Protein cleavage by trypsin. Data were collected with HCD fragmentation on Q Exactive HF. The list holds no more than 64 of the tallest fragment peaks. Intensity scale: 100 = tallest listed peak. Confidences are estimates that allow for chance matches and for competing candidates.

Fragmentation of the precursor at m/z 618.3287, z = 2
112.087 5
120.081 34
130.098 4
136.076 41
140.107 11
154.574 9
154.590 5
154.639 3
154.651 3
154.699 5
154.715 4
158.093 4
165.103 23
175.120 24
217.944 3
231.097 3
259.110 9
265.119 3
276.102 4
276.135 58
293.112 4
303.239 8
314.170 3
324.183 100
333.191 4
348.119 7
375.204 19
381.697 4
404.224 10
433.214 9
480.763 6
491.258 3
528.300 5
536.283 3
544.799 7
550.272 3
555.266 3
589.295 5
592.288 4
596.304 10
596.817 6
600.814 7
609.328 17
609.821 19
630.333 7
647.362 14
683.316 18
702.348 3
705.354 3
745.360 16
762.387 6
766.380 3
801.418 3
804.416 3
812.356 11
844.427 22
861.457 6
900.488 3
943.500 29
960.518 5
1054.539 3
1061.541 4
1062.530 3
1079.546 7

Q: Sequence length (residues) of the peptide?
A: Length: 11 residues.

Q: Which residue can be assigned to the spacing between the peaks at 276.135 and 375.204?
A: The spacing comes out at 99.069. That corresponds to valine (V), residue mass 99.068.

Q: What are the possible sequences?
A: FQVVDSRATGR
Confidence: secure
Close rivals: nothing close

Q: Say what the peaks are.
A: 175.12 = y1, 333.19 = y3, 404.22 = y4, 647.36 = y6, 324.18 = y6++, 762.39 = y7, 381.70 = y7++, 861.46 = y8, 960.52 = y9, 480.76 = y9++, 544.80 = y10++, 276.14 = b2, 375.20 = b3, 589.30 = b5, 1061.54 = b10, 158.09 = y1-NH3, 630.33 = y6-NH3, 745.36 = y7-NH3, 844.43 = y8-NH3, 943.50 = y9-NH3, 536.28 = y10-NH3++, 259.11 = b2-NH3, 609.33 = precursor-H2O++, 609.82 = precursor-NH3++, 314.17 = internal VVD, 112.09 = immonium R-NH3, 120.08 = immonium F